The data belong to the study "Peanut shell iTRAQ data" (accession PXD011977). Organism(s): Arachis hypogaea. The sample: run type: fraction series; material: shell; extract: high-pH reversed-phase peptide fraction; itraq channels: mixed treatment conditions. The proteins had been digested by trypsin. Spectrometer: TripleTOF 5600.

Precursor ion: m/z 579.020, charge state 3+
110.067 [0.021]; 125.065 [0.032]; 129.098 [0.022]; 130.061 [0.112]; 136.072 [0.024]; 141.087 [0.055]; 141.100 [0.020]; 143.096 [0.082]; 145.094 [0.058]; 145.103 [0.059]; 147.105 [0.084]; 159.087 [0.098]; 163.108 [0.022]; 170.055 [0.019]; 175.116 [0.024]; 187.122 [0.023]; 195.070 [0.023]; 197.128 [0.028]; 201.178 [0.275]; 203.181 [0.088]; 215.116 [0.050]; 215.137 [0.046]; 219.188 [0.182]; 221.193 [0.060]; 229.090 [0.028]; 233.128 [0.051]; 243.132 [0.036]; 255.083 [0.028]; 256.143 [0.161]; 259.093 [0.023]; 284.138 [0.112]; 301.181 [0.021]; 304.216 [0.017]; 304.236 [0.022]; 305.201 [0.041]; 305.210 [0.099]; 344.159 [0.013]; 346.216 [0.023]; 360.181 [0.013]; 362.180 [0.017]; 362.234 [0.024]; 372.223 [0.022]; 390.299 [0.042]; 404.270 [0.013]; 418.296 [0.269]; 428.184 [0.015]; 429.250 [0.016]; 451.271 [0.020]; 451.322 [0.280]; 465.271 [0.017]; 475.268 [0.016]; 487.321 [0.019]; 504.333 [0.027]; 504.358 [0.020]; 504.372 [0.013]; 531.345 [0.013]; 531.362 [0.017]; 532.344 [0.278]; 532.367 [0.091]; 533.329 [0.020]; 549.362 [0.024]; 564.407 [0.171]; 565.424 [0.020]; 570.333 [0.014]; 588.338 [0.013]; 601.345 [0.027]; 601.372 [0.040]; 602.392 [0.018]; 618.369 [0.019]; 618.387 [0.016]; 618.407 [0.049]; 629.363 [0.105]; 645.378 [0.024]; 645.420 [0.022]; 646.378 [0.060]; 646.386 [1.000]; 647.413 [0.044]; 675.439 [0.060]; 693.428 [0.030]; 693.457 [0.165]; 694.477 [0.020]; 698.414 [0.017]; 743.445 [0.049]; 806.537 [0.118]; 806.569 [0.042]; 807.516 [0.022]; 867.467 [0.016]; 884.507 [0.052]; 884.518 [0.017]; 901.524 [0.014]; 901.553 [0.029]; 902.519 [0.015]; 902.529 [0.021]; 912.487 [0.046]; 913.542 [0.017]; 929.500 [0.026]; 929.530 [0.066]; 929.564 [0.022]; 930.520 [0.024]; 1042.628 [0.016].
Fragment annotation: y1 +K(itraq8) (451.322), y2 +L (564.407), y3 +E (693.457), y4 +L (806.537), b1 +(itraq8)-L (418.296), b2 +N (532.344), b3 +N (646.386), b4 +P (743.445), b5 +W (929.530), y3-H2O (675.439), b3-NH3 (629.363), b5-NH3 (912.487), a1 (390.299), a2 (504.358), a3 (618.387), a5 (901.524), a5 iso1 (902.519)
Possible peptides:
1. (itraq8)-LNNPWLELK(itraq8), probability 99%
Intensity explained: 45% | Cleavages seen: 8 of 8 | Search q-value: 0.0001